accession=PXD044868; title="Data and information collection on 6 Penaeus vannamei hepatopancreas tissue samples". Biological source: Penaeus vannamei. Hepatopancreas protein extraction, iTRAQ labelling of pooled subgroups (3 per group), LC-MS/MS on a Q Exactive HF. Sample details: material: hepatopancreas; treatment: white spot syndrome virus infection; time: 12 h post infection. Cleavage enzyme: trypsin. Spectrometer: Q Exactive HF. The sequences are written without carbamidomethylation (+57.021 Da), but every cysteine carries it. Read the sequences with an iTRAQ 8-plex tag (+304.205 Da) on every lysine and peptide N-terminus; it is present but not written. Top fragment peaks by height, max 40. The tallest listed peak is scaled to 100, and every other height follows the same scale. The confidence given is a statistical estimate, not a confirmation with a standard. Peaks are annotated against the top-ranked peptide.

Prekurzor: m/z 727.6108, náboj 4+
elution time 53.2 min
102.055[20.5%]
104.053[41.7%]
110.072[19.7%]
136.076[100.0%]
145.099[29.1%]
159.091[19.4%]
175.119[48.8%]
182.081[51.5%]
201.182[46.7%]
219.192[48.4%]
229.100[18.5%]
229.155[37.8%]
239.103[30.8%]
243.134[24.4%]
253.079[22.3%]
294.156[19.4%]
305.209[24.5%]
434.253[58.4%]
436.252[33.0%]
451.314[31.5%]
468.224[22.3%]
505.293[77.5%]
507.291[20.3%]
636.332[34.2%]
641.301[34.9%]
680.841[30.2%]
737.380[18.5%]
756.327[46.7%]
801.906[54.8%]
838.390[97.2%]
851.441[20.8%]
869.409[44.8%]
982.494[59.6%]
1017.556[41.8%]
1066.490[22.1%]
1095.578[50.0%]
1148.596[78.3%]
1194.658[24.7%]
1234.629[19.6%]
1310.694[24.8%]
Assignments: 102.055 is imm. E, 104.053 is imm. M, 110.072 is imm. H, 136.076 is imm. Y, 175.119 is y1, 229.100 is internal-PM, 243.134 is internal-LE, 434.253 is b1, 505.293 is b2, 636.332 is b3, 641.301 is y5, 756.327 is y6, 838.390 is b5, 869.409 is y7, 982.494 is y8, 1066.490 is b7, 1095.578 is y9, 1194.658 is y10
Leading candidate: EAMSDPMLENYQVILLDEAHER
P(correct): 0.99
Not ruled out: -
Modifications: only the fixed ones | Calculated monoisotopic mass: 2906.4097 Da | Error: +1.5 ppm | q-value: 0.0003 | Taxon: Penaeus vannamei | Precursor neutral mass: 2906.414 Da | Residues whose order the peaks leave open: S4-D5, P6-M7, L8-Q12, E18-E21